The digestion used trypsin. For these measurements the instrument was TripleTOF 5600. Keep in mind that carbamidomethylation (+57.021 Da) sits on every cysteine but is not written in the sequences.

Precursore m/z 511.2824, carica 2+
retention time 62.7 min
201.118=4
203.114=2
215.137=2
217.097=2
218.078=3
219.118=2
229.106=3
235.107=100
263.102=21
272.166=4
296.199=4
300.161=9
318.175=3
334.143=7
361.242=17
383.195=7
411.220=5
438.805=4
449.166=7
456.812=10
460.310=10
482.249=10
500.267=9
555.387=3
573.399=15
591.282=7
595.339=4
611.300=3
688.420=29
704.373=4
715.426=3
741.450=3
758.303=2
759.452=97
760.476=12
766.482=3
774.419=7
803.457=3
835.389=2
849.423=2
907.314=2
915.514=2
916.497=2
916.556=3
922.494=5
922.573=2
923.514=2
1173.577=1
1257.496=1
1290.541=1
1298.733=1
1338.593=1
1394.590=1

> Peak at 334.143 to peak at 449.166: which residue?
With a residue mass of 115.027, aspartate (D) matches the gap of 115.023.

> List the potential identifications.
DFADIVTLK (near certain)

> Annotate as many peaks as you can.
215.14 -> int(TL), 235.11 -> a2, 263.10 -> b2, 334.14 -> b3, 361.24 -> y3, 449.17 -> b4, 460.31 -> y4, 555.39 -> y5-H2O, 573.40 -> y5, 688.42 -> y6, 741.45 -> y7-H2O, 759.45 -> y7